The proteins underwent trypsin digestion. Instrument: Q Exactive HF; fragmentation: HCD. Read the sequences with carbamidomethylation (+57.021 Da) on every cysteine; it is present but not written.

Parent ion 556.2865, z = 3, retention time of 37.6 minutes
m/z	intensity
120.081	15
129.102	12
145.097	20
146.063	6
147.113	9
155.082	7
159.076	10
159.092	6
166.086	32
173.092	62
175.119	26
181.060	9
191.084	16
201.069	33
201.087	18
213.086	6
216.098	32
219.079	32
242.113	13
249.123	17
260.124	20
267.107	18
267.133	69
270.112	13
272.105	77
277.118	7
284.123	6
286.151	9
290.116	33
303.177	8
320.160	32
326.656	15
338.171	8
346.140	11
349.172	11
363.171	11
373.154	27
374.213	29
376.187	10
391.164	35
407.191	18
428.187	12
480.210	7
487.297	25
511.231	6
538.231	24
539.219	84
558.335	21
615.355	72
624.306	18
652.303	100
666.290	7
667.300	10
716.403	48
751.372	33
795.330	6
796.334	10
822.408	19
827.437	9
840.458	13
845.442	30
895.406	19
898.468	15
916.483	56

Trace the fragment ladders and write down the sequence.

Since the precursor at m/z 556.2865 has charge 3+, its neutral mass is 1665.838 Da.

y series, C-terminal end first, starting from the mass of water plus a proton (19.018):
y1 175.119: +156.101 = R
y2 303.177: +128.058 = Q
y3 374.213: +71.036 = A
y4 487.297: +113.084 = L/I
y5 558.335: +71.038 = A
y6 615.355: +57.020 = G
y7 716.403: +101.048 = T
y8 845.442: +129.039 = E
y9 916.483: +71.041 = A
The last y ion falls 750.36 short of MH+, which corresponds to a gap that this step does not resolve

b series | from N-terminus | start H+ (1.007):
b2 267.107: +266.100 = a gap, perhaps E + H
b? 539.219: +272.112 = a gap that this step does not resolve
b? 652.303: +113.084 = L/I
b? 751.372: +99.069 = V
b? 822.408: +71.036 = A

So far the sequence reads <gap 266.100><gap 272.112>LVAETGALAQR, with masses in place of the unread parts. L = Leu or Ile.

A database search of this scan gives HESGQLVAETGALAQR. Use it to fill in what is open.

Gap 266.100 -> HE (266.102)
Gap 272.112 -> SGQ (272.112)
Peptide mass: 1665.843 Da (calculated).

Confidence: near certain, 99%
Assigned peaks:
652.303 b6
539.219 b5
615.355 y6
173.092 int AE-CO
916.483 y9
716.403 y7
751.372 b7
845.442 y8
374.213 y3
175.119 y1
487.297 y4
558.335 y5
822.408 b8
624.306 a6
267.107 b2
201.087 int AE
326.656 b6 2+
898.468 y9-H2O
270.112 b5 2+
159.076 int TG
376.187 b7 2+
827.437 y8-H2O
286.151 y2-NH3
303.177 y2